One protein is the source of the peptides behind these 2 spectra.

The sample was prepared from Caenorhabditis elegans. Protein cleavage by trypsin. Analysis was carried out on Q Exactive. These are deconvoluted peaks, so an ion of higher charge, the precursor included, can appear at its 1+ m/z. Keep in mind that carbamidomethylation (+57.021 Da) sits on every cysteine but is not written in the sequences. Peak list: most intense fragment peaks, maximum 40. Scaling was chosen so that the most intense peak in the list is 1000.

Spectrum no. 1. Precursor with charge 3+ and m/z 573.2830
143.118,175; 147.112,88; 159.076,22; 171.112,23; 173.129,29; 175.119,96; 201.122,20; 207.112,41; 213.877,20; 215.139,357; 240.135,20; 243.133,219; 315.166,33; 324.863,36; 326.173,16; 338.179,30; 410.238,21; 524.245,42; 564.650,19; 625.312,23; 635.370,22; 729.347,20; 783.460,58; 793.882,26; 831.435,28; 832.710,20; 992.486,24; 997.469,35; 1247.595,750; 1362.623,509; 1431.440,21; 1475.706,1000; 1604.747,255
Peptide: LEIDSLNEENTRER, probability 99%
Peak annotations: 1475.706 y12; 1247.595 y10; 1362.623 y11; 215.139 a2; 1604.747 y13; 243.133 b2; 175.119 y1; 524.245 y8^2+; 315.166 internal-SLN; 338.179 y5^2+; 173.129 internal-SL-CO; 729.347 y12-H2O^2+; 201.122 internal-SL

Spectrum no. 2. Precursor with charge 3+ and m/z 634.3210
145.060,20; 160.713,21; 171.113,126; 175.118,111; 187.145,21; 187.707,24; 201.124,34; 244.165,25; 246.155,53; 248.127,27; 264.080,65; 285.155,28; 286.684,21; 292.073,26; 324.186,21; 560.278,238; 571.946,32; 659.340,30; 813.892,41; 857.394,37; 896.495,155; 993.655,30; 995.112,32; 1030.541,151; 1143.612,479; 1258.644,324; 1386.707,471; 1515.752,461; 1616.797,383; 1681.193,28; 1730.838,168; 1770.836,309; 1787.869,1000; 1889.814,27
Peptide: IGNTEQDISAANDQLRR, probability 99%
Peak annotations: 1787.869 y16; 1143.612 y10; 1386.707 y12; 1515.752 y13; 1616.797 y14; 1258.644 y11; 1770.836 y16-NH3; 1730.838 y15; 1030.541 y9; 171.113 b2; 175.118 y1; 201.124 internal-IS; 285.155 b3; 286.684 y4^2+

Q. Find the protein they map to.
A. Structural maintenance of chromosomes protein 3 (smc-3, B2FDA8).

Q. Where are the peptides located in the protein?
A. LEIDSLNEENTRER (308-321), IGNTEQDISAANDQLRR (484-500).

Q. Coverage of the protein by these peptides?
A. Out of 1261 residues, 31; that is 2%.